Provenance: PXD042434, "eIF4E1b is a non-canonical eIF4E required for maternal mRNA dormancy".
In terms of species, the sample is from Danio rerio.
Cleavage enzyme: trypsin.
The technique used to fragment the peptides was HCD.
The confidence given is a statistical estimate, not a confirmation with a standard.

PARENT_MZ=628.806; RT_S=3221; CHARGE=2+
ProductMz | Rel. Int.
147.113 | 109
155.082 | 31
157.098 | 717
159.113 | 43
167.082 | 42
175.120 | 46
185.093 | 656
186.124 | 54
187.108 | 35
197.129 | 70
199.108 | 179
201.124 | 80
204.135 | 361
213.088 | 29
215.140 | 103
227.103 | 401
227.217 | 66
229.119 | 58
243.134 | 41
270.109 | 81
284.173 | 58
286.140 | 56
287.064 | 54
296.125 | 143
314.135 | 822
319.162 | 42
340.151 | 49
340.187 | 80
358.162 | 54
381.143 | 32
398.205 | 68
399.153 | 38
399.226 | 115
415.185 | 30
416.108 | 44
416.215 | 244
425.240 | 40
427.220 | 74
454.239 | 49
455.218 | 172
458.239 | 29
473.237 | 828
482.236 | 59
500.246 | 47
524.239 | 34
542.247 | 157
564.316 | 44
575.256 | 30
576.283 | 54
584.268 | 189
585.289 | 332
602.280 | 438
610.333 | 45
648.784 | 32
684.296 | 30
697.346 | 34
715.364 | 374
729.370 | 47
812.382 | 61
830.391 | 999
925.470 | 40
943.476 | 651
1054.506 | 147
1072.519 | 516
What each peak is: 147.113 -> y1, 204.135 -> y2, 319.162 -> y3, 416.215 -> y4, 473.237 -> y5, 602.280 -> y6, 715.364 -> y7, 830.391 -> y8, 943.476 -> y9, 1072.519 -> y10, 585.289 -> y11²⁺, 185.093 -> b2, 314.135 -> b3, 427.220 -> b4, 542.247 -> b5, 186.124 -> y2-H2O, 187.108 -> y2-NH3, 398.205 -> y4-H2O, 584.268 -> y6-H2O, 812.382 -> y8-H2O, 925.470 -> y9-H2O, 1054.506 -> y10-H2O, 576.283 -> y11-H2O²⁺, 167.082 -> b2-H2O, 296.125 -> b3-H2O, 524.239 -> b5-H2O, 157.098 -> a2, 286.140 -> a3, 399.226 -> a4, 155.082 -> internal-GP, 199.108 -> internal-PE-CO, 201.124 -> internal-ID-CO, 213.088 -> internal-PD, 215.140 -> internal-EI-CO, 227.103 -> internal-PE, 229.119 -> internal-ID, 243.134 -> internal-EI, 270.109 -> internal-GPD, 340.151 -> internal-EID-H2O, 340.187 -> internal-PEI, 358.162 -> internal-EID, 399.153 -> internal-EGPD, 415.185 -> internal-DIEG, 455.218 -> internal-PEID, 697.346 -> internal-PEIDIE
Ranked matches: {"SPEIDIEGPDGK": 0.99}
PTMs: none | Calculated mass: 1255.5932 Da | Explained intensity: 92% | Bond coverage: 11 of 11 | Source protein: AHNAK nucleoprotein (ahnak, F1QZ50) | Species: Danio rerio | Precursor neutral mass: 1255.597 Da